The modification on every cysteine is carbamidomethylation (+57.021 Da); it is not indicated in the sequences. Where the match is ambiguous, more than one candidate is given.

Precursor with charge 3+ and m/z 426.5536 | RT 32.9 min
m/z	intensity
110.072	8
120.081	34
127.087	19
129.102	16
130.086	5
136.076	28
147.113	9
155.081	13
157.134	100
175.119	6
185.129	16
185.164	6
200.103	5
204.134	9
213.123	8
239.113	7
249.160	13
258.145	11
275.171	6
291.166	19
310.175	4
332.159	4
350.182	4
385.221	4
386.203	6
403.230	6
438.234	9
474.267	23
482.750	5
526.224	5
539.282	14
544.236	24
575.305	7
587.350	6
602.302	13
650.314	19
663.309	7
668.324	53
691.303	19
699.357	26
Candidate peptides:
1. EREEFLAQQK (0.99)
Modifications: none
Elemental formula: C55H88N16O19
Monoisotopic mass: 1276.6412 Da
Precursor mass error: -1.7 ppm
Share of listed intensity explained: 30%
Bonds covered: 6 of 9
Protein: Intraflagellar transport protein 81 homolog (Ift81, O35594)
Protein positions: 217-226
Protein's organism: Mus musculus
Precursor neutral mass: 1276.639 Da
Assigned peaks:
immonium F	120.081
y1-H2O+	129.102
y1-NH3+	130.086
y1+	147.113
y2-NH3+	258.145
y2+	275.171
y3-H2O+	385.221
y3-NH3+	386.203
y3+	403.230
y4+	474.267
b4-H2O+	526.224
b4+	544.236
y5+	587.350
a5+	663.309
b5+	691.303
Further peaks fit a co-eluting peptide: AIETFSGK/2 at m/z 426.73, with b2+ 185.129, y2+ 204.134, y3+ 291.166, y4+ 438.234, y5+ 539.282, y6+ 668.324

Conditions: The origin of the sample is Mus musculus. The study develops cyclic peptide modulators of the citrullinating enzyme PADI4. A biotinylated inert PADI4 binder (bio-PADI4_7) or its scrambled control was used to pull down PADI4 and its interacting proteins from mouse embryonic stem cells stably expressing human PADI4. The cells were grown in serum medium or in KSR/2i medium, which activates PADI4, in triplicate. Sample conditions: strain: E14 mouse embryonic stem cells; material: cell lysate; genotype: stable expression of human PADI4; extract: cyclic peptide pull-down. For digestion, trypsin was used. How were the spectra acquired? On Q Exactive, using HCD.